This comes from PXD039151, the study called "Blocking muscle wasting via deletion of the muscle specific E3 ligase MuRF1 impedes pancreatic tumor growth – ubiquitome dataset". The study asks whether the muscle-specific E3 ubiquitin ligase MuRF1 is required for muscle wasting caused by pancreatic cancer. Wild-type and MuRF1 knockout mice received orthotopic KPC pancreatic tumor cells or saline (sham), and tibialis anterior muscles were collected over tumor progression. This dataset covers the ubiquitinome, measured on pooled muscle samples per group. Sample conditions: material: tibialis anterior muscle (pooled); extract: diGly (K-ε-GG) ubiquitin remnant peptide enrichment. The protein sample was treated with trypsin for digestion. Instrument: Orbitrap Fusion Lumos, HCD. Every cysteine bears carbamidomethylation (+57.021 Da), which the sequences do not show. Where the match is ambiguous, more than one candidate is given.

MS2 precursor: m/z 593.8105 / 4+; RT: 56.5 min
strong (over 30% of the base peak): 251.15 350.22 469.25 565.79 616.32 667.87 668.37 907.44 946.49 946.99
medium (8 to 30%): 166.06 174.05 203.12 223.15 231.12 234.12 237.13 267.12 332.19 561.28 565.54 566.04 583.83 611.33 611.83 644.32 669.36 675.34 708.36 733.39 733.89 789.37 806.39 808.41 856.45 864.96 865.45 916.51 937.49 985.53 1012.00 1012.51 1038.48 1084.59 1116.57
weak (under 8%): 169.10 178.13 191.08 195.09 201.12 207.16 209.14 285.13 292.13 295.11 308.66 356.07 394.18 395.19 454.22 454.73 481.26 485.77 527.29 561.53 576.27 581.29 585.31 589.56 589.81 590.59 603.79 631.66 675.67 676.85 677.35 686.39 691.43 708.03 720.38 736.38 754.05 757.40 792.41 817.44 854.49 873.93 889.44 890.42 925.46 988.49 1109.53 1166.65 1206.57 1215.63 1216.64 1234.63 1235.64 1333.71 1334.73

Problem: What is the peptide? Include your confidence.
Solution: {"LHVMYIGRPVPAMTW(kyn)FHGQK": "high"}

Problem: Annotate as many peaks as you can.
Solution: 169.10: int PA, 195.09: int HG, 203.12: int VM-CO, 209.14: int HV-CO, 223.15: a2, 231.12: int VM, 237.13: int HV, 251.15: b2, 267.12: int MY-CO, 285.13: int FH, 292.13: int TW(kyn), 295.11: int MY, 308.66: y5 2+, 332.19: y3, 350.22: b3, 394.18: int VMY, 395.19: y6-NH3 2+, 454.22: y7 2+, 454.73: y7 2+ isotope, 469.25: y4, 481.26: b4, 485.77: b8 2+, 583.83: b10 2+, 589.56: parent-NH3 4+, 589.81: parent-NH3 4+ isotope, 603.79: y10 2+, 616.32: y5, 644.32: b5, 667.87: b12 2+, 668.37: b12 2+ isotope, 708.03: y18 3+, 708.36: y18 3+ isotope, 733.39: b13 2+, 733.89: b13 2+ isotope, 757.40: b6, 789.37: y6-NH3, 806.39: y6, 808.41: y14 2+, 856.45: y15-NH3 2+, 864.96: y15 2+, 865.45: y15 2+ isotope, 889.44: y7-H2O, 890.42: y7-NH3, 907.44: y7, 937.49: y16-H2O 2+, 946.49: y16 2+, 946.99: y16 2+ isotope, 1012.00: y17 2+, 1012.51: b17-NH3 2+, 1038.48: y8, 1109.53: y9, 1166.65: b10, 1206.57: y10, 1334.73: b12